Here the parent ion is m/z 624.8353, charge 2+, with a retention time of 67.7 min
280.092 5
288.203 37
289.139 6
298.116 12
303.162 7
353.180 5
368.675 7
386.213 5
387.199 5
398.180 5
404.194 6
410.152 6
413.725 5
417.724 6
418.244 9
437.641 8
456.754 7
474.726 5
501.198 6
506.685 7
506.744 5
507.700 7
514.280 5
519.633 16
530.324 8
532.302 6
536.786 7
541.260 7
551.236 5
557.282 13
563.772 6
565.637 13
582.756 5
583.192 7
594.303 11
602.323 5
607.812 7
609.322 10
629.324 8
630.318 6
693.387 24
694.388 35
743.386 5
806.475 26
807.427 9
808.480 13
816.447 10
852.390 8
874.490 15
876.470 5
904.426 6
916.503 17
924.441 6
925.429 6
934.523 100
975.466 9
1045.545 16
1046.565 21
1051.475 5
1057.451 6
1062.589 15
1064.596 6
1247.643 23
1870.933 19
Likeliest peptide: WQQLYLEIR (confidence 99%)
Elemental formula: C59H89N15O15 | Monoisotopic mass: 1247.6663 Da | Mass error: -8.2 ppm | Matched intensity: 35% | Order not shown by the fragments: L6-E7, I8-R9
Labelled peaks:
280.092 5 ?
288.203 37 y(2)
289.139 6 ?
298.116 12 b(2)-NH3
303.162 7 ?
353.180 5 ?
368.675 7 ?
386.213 5 ?
387.199 5 ?
398.180 5 ?
404.194 6 ?
410.152 6 ?
413.725 5 ?
417.724 6 ?
418.244 9 ?
437.641 8 ?
456.754 7 ?
474.726 5 ?
501.198 6 ?
506.685 7 ?
506.744 5 ?
507.700 7 ?
514.280 5 ?
519.633 16 ?
530.324 8 y(4)
532.302 6 ?
536.786 7 ?
541.260 7 ?
551.236 5 ?
557.282 13 ?
563.772 6 ?
565.637 13 ?
582.756 5 ?
583.192 7 ?
594.303 11 ?
602.323 5 ?
607.812 7 ?
609.322 10 ?
629.324 8 ?
630.318 6 ?
693.387 24 y(5)
694.388 35 ?
743.386 5 ?
806.475 26 y(6)
807.427 9 ?
808.480 13 ?
816.447 10 ?
852.390 8 ?
874.490 15 ?
876.470 5 ?
904.426 6 ?
916.503 17 y(7)-H2O
924.441 6 ?
925.429 6 ?
934.523 100 y(7)
975.466 9 ?
1045.545 16 y(8)-NH3
1046.565 21 ?
1051.475 5 ?
1057.451 6 ?
1062.589 15 y(8)
1064.596 6 ?
1247.643 23 ?
1870.933 19 ?

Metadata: Sample origin: Bos taurus. The study follows proteome changes across preimplantation development of bovine embryos produced in vivo in superovulated, inseminated donor cows. Pools of embryos at successive stages (8-12 cell, morula, compact morula, blastocyst in these runs) were compared by label-free spectral counting, with pairwise comparisons between consecutive stages. Embryo pools lysed, reduced, alkylated and Trypsin/LysC digested with PreOmics iST kit; one embryo-equivalent (~300 ng) on Aurora C18 nanoLC column, 120 min gradient, timsTOF Pro DDA-PASEF; spectral counting quantification. Proteins were subjected to digestion with trypsin. Instrument for these spectra: timsTOF Pro.